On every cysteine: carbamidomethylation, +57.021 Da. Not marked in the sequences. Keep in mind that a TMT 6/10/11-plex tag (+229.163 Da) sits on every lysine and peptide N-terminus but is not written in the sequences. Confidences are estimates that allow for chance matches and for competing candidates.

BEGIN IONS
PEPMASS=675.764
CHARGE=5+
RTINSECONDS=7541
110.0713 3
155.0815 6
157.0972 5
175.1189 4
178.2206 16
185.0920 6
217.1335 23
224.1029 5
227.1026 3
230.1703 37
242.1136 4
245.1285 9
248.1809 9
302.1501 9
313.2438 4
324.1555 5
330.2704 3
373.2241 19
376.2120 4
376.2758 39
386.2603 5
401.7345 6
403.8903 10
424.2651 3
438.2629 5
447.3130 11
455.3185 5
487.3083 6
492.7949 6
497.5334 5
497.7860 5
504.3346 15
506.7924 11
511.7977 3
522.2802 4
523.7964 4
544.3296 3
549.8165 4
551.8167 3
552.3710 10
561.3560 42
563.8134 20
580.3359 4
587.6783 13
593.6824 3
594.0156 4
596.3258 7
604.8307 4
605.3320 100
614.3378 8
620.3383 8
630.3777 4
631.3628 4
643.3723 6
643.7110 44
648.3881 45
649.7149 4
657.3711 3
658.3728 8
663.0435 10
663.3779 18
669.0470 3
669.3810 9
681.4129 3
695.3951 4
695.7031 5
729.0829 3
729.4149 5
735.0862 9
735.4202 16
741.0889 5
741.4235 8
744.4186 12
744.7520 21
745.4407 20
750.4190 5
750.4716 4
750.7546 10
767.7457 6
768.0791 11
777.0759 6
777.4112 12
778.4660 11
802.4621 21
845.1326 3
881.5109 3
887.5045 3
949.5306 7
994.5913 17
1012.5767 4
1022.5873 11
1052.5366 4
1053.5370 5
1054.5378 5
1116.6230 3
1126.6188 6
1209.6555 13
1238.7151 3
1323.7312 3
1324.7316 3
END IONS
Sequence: QKCHNT(+79.97)PPKPEPFPFGPSGQK (99%)
Mods: phosphorylation on T6 | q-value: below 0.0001 | Taxon: Mus musculus
Interpreted peaks:
  110.0713 immonium H
  155.0815 internal GP
  157.0972 internal PS-CO
  185.0920 internal PS
  217.1335 internal PF-CO
  224.1029 internal GPS-H2O
  227.1026 internal PE
  230.1703 whole tag
  242.1136 internal GPS
  245.1285 internal PF
  302.1501 internal PFG
  324.1555 internal PEP
  373.2241 y5++
  376.2120 b5+++
  376.2758 y1+
  401.7345 y6++
  438.2629 b3++
  455.3185 internal PK
  487.3083 y2-NH3+
  497.7860 b4-H2O++
  504.3346 y2+
  506.7924 b4++
  523.7964 y8++
  544.3296 y3-NH3+
  552.3710 internal PPK
  561.3560 y3+
  563.8134 b5++
  605.3320 b6-H3PO4++
  620.3383 b9+++
  630.3777 y4-H2O+
  631.3628 y4-NH3+
  648.3881 y4+
  681.4129 internal PKPE
  695.7031 b11+++
  745.4407 y5+
  777.0759 b13+++
  777.4112 b13+++ iso1
  778.4660 internal PPKPE
  802.4621 y6+
  949.5306 y7+
  1012.5767 b4+
  1126.6188 b5+
  1209.6555 b6-H3PO4+

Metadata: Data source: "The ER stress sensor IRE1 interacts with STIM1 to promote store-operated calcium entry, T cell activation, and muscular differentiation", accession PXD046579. Source organism: Mus musculus. Conditions of this sample: strain: mouse embryonic fibroblasts; material: cells; medium: 25 mM glucose medium; extract: Fe-NTA phosphopeptide enrichment; mixed genotypes: IRE1 knockout and IRE1 knockout with IRE1-HA re-expression. Proteins were subjected to digestion with trypsin. Which instrument and fragmentation? Orbitrap Fusion Lumos and HCD.